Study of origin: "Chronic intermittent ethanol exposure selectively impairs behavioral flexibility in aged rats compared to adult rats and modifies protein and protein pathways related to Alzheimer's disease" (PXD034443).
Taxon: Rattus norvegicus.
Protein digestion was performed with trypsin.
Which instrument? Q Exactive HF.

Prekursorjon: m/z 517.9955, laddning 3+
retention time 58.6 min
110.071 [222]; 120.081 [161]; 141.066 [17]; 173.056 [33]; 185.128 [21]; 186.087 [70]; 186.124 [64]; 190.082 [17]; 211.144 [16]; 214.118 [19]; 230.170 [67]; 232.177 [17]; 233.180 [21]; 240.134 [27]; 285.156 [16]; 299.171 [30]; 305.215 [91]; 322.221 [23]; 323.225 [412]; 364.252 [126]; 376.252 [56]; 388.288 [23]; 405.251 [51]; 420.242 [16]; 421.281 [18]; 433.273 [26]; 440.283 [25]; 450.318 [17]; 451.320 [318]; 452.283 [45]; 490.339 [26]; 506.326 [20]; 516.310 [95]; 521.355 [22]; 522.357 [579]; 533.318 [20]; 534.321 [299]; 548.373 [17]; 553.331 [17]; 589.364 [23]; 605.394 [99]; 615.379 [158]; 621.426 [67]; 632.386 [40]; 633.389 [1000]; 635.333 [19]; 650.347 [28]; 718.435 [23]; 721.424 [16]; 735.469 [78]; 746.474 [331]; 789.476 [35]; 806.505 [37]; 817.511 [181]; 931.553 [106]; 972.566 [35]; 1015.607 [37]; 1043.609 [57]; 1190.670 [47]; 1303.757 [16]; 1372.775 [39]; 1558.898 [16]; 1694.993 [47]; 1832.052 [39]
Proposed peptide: (+304.21)-AGTVIANVAK(+304.21) (0.99)
Modified residues: a TMTpro tag on the N-terminus and a TMTpro tag on K10
Theoretical neutral mass: 1550.9641 Da
Explained intensity: 67%
From protein: Protocadherin-19 (Pcdh19, A0A0G2K8I5)
Species: Rattus norvegicus
Observed mass: 1550.965 Da
Stretches of unproven order: none
Annotated peaks:
110.071 [222] ?; 120.081 [161] ?; 141.066 [17] ?; 173.056 [33] ?; 185.128 [21] internal IA; 186.087 [70] internal AN; 186.124 [64] internal NV-CO; 190.082 [17] ?; 211.144 [16] ?; 214.118 [19] internal NV; 230.170 [67] ?; 232.177 [17] ?; 233.180 [21] ?; 240.134 [27] ?; 285.156 [16] internal ANV; 299.171 [30] internal IAN; 305.215 [91] tag ion; 322.221 [23] ?; 323.225 [412] ?; 364.252 [126] ?; 376.252 [56] b1; 388.288 [23] ?; 405.251 [51] ?; 420.242 [16] ?; 421.281 [18] ?; 433.273 [26] b2; 440.283 [25] ?; 450.318 [17] ?; 451.320 [318] y1; 452.283 [45] ?; 490.339 [26] ?; 506.326 [20] a3; 516.310 [95] b3-H2O; 521.355 [22] ?; 522.357 [579] y2; 533.318 [20] ?; 534.321 [299] b3; 548.373 [17] ?; 553.331 [17] ?; 589.364 [23] ?; 605.394 [99] a4; 615.379 [158] b4-H2O; 621.426 [67] y3; 632.386 [40] ?; 633.389 [1000] b4; 635.333 [19] ?; 650.347 [28] ?; 718.435 [23] y4-NH3; 721.424 [16] ?; 735.469 [78] y4; 746.474 [331] b5; 789.476 [35] y5-NH3; 806.505 [37] y5; 817.511 [181] b6; 931.553 [106] b7; 972.566 [35] ?; 1015.607 [37] ?; 1043.609 [57] ?; 1190.670 [47] ?; 1303.757 [16] ?; 1372.775 [39] ?; 1558.898 [16] ?; 1694.993 [47] ?; 1832.052 [39] ?